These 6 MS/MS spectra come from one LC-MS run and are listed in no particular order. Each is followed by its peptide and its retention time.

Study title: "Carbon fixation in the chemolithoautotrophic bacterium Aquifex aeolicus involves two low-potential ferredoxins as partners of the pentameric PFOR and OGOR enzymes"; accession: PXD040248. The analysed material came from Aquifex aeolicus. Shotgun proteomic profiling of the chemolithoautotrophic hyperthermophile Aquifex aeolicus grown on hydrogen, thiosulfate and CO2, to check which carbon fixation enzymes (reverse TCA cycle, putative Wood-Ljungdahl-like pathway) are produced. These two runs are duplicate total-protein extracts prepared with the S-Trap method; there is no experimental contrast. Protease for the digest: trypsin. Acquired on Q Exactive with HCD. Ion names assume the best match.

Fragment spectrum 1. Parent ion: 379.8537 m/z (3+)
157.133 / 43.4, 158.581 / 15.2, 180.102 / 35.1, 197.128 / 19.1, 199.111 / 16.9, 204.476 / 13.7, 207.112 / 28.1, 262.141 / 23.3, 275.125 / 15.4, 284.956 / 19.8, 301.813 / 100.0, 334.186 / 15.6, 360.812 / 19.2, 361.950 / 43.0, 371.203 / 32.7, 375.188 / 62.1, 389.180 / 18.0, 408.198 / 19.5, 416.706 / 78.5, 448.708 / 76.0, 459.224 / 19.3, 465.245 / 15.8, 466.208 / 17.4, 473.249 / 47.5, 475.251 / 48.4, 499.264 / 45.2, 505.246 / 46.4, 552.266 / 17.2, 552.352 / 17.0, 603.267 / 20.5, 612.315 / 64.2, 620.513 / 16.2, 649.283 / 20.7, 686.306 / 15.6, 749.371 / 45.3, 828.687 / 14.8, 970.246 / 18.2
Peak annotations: 262.14 is y(2) +DK, 475.25 is y(4) +NV, 612.32 is y(5) +H, 749.37 is y(6) +H, 375.19 is y(6)^2+, 448.71 is y(7)^2+ +M(ox), 505.25 is y(8)^2+ +I, 389.18 is b(4), 416.71 is y(7)-CH4SO^2+, 473.25 is y(8)-CH4SO^2+, 466.21 is internal-HNVD
Best match: GAIM(ox)HHNVDK [0.99]
RT: 13.8 min

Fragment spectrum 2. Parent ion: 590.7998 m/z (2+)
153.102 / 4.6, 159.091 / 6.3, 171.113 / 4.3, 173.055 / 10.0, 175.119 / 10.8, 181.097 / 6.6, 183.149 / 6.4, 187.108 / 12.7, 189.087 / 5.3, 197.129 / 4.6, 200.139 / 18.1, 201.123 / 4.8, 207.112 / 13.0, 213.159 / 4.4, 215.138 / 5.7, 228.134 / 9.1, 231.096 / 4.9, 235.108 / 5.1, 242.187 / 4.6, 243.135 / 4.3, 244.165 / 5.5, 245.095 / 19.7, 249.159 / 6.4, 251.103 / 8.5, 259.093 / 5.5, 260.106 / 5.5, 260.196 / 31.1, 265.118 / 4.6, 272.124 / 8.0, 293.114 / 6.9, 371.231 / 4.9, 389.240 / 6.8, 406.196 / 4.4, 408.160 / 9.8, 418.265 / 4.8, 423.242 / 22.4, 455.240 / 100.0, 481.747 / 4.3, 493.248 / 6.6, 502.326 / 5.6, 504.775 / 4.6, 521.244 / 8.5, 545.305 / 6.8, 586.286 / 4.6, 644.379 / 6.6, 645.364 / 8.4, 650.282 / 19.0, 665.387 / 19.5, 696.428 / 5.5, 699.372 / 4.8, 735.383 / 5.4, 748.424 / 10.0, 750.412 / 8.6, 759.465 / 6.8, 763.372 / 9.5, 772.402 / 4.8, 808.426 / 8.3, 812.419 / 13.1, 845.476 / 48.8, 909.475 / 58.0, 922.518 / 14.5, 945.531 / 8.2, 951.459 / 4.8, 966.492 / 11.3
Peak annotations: 260.20 is y(2) +LK, 389.24 is y(3) +E, 502.33 is y(4) +I, 665.39 is y(5) +Y, 812.42 is y(6) +M(ox), 909.48 is y(7) +P, 455.24 is y(7)^2+, 504.78 is y(8)^2+ +V, 173.06 is b(2) +GD, 272.12 is b(3) +V, 242.19 is y(2)-H2O, 371.23 is y(3)-H2O, 748.42 is y(6)-CH4SO, 845.48 is y(7)-CH4SO, 423.24 is y(7)-CH4SO^2+, 406.20 is internal-YIE, 408.16 is internal-PM(ox)Y, 521.24 is internal-PM(ox)YI, 650.28 is internal-PM(ox)YIE, 763.37 is internal-PM(ox)YIEL
Best match: GDVPM(ox)YIELK [0.99]
RT: 105.5 min

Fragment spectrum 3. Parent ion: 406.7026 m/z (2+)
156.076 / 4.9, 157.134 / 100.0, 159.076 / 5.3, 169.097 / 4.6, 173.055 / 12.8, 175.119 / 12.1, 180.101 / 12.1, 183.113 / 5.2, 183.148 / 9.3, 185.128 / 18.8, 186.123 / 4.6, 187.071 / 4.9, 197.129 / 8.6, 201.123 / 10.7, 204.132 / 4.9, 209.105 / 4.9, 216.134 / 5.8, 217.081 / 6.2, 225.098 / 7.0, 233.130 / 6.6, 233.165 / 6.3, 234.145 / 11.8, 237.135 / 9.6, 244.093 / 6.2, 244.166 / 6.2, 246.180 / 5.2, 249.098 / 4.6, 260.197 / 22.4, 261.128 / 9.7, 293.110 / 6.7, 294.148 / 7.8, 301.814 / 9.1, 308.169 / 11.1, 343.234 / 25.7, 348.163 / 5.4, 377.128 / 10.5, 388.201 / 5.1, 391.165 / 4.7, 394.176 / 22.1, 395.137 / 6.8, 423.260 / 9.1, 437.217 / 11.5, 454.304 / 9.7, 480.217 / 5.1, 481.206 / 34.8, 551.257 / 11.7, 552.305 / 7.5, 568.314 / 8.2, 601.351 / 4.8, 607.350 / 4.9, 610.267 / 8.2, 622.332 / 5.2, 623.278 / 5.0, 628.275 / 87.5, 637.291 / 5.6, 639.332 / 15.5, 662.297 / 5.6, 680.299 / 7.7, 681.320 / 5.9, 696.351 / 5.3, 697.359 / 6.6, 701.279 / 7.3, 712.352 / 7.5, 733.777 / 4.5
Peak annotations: 234.15 is y(2) +SK, 394.18 is y(3) +C(cam), 481.21 is y(4) +S, 628.28 is y(5) +F, 185.13 is b(2) +AI, 216.13 is y(2)-H2O, 610.27 is y(5)-H2O, 157.13 is a(2), 377.13 is internal-FSC(cam)-H2O, 395.14 is internal-FSC(cam)
Best match: AIFSC(cam)SK [0.95]
RT: 38.7 min

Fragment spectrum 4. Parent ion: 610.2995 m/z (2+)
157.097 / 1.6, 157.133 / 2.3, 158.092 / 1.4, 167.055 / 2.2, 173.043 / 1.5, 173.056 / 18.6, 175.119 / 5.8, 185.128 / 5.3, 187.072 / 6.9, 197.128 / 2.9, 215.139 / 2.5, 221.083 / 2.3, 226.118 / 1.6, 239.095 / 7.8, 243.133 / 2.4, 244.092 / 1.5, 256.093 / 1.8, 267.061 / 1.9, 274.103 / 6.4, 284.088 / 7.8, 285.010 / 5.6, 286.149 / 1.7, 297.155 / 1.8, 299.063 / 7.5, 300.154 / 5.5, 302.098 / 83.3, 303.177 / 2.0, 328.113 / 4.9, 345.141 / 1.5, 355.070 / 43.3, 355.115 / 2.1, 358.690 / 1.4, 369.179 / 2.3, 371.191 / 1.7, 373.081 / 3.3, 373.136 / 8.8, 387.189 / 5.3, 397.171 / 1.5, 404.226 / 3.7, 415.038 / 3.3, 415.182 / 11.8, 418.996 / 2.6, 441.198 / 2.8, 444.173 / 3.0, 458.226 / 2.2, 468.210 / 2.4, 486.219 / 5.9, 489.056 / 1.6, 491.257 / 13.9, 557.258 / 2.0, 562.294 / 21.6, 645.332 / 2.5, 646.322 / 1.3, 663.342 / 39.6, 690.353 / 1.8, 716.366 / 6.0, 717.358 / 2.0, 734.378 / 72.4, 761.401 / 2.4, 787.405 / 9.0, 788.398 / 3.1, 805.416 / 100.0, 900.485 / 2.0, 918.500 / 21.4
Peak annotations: 175.12 is y(1) +R, 303.18 is y(2) +Q, 404.23 is y(3) +T, 491.26 is y(4) +S, 562.29 is y(5) +A, 663.34 is y(6) +T, 734.38 is y(7) +A, 805.42 is y(8) +A, 918.50 is y(9) +I, 173.06 is b(2) +DG, 302.10 is b(3) +E, 415.18 is b(4) +I, 486.22 is b(5) +A, 557.26 is b(6) +A, 158.09 is y(1)-NH3, 286.15 is y(2)-NH3, 645.33 is y(6)-H2O, 716.37 is y(7)-H2O, 717.36 is y(7)-NH3, 358.69 is y(7)-H2O^2+, 787.41 is y(8)-H2O, 900.49 is y(9)-H2O, 284.09 is b(3)-H2O, 397.17 is b(4)-H2O, 468.21 is b(5)-H2O, 274.10 is a(3), 387.19 is a(4), 458.23 is a(5), 157.13 is internal-IA-CO, 185.13 is internal-IA, 187.07 is internal-GE, 215.14 is internal-EI-CO, 243.13 is internal-EI, 300.15 is internal-GEI, 371.19 is internal-GEIA
Best match: DGEIAATASTQR [0.99]
RT: 41.3 min

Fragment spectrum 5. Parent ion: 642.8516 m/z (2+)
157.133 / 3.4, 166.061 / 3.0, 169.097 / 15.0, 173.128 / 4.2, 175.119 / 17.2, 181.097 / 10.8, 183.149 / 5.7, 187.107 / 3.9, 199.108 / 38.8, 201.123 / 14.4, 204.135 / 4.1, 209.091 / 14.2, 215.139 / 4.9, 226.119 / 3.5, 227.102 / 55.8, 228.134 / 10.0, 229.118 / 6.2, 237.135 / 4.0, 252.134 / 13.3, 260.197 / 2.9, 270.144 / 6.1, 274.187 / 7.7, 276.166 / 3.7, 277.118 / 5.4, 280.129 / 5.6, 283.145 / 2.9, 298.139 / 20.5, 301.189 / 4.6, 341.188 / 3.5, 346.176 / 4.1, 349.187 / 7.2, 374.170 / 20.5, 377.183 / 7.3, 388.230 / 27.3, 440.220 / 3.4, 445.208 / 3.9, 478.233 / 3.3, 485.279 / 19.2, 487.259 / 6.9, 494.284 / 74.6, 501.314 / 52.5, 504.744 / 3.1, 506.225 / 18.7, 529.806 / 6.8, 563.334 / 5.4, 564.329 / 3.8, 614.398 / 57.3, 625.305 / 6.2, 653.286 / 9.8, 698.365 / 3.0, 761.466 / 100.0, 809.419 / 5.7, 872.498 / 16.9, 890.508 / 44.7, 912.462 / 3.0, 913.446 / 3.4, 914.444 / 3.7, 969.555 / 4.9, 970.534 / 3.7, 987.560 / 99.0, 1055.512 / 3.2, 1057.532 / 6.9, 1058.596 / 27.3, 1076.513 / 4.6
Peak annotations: 175.12 is y(1) +R, 274.19 is y(2) +V, 388.23 is y(3) +N, 501.31 is y(4) +I, 614.40 is y(5) +L, 761.47 is y(6) +F, 890.51 is y(7) +E, 987.56 is y(8) +P, 494.28 is y(8)^2+, 1058.60 is y(9) +A, 529.81 is y(9)^2+, 227.10 is b(2) +EP, 298.14 is b(3) +A, 872.50 is y(7)-H2O, 969.56 is y(8)-H2O, 970.53 is y(8)-NH3, 485.28 is y(8)-H2O^2+, 209.09 is b(2)-H2O, 280.13 is b(3)-H2O, 377.18 is b(4)-H2O, 506.23 is b(5)-H2O, 653.29 is b(6)-H2O, 199.11 is a(2), 270.14 is a(3), 169.10 is internal-PA, 228.13 is internal-IN, 277.12 is internal-EF, 374.17 is internal-PEF, 445.21 is internal-APEF
Best match: EPAPEFLINVR [0.99]
RT: 120.2 min

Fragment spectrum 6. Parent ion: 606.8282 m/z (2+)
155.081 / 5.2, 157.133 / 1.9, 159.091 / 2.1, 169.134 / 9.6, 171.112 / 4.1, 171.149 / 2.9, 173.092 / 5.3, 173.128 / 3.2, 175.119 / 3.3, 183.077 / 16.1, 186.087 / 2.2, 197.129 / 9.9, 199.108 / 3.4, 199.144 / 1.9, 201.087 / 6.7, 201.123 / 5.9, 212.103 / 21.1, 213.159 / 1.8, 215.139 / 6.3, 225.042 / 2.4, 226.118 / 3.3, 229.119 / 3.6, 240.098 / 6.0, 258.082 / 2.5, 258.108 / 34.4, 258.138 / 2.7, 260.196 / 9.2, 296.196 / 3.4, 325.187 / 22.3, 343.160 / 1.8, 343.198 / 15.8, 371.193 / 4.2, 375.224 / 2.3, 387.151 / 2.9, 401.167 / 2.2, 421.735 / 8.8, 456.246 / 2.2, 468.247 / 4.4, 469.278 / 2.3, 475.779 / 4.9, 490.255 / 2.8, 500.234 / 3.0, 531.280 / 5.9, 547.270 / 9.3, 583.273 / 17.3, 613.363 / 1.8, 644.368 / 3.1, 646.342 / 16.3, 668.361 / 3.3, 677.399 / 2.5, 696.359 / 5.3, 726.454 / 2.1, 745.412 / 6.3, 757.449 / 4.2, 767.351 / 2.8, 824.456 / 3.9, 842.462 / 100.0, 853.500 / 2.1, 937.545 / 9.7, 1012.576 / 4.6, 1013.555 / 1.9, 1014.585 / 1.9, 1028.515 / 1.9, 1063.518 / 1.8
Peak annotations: 260.20 is y(2) +IK, 375.22 is y(3) +D, 490.26 is y(4) +D, 547.27 is y(5) +G, 646.34 is y(6) +V, 745.41 is y(7) +V, 842.46 is y(8) +P, 421.74 is y(8)^2+, 1012.58 is y(10) +GI, 201.09 is b(2) +EA, 258.11 is b(3) +G, 371.19 is b(4) +I, 468.25 is b(5) +P, 824.46 is y(8)-H2O, 937.55 is y(9)-H2O, 183.08 is b(2)-H2O, 240.10 is b(3)-H2O, 173.09 is a(2), 343.20 is a(4), 169.13 is internal-PV-CO, 171.11 is internal-GI, 171.15 is internal-VV-CO, 197.13 is internal-PV, 199.14 is internal-VV, 201.12 is internal-DI-CO, 229.12 is internal-DI, 296.20 is internal-PVV, 387.15 is internal-VGDD, 401.17 is internal-GDDI, 583.27 is internal-PVVGDD
Best match: EAGIPVVGDDIK [0.99]
RT: 96.9 min